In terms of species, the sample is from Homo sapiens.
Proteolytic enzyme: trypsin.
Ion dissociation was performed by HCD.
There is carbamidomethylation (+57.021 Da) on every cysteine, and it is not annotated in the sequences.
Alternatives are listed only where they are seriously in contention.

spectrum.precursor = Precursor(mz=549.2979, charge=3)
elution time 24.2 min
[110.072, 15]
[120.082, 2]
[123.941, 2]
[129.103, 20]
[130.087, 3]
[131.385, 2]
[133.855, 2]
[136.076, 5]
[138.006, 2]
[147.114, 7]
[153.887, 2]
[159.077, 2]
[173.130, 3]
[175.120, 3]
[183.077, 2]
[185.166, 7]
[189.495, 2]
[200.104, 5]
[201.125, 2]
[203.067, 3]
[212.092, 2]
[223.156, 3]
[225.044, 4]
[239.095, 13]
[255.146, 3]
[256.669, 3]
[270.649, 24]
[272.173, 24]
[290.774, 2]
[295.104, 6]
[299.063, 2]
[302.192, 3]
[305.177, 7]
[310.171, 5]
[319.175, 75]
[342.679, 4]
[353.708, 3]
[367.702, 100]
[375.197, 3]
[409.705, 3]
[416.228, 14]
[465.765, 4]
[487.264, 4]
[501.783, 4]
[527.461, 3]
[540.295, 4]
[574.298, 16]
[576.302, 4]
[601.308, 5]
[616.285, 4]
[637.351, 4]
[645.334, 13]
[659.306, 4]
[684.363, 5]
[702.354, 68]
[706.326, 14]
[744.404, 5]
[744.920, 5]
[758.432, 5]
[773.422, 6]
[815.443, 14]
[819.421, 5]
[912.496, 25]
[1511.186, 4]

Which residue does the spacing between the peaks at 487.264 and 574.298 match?
Gap 87.034: serine (S), residue mass 87.032.

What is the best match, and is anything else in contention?
TGGARPPPPLGASSQPR
Confidence: almost certain
Runners-up: none

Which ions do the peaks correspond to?
y1 = 175.12; y2 = 272.17; y4 = 487.26; y5 = 574.30; y6 = 645.33; y7 = 702.35; y8 = 815.44; y9 = 912.50; y15(2+) = 744.40; b2 = 159.08; b6 = 540.30; b6(2+) = 270.65; b7(2+) = 319.18; b8(2+) = 367.70; b9(2+) = 416.23; y2-NH3 = 255.15; y7-H2O(2+) = 342.68; b7-H2O(2+) = 310.17

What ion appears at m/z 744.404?
m/z 744.404: y15(2+), the last 15 residues (GARPPPPLGASSQPR), charge 2+.

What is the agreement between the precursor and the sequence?
Error in ppm: +1.4 (calculated m/z 549.2971).

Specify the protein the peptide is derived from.
Beta-1,4-galactosyltransferase 1 (B4GALT1, P15291), residues 79 to 95.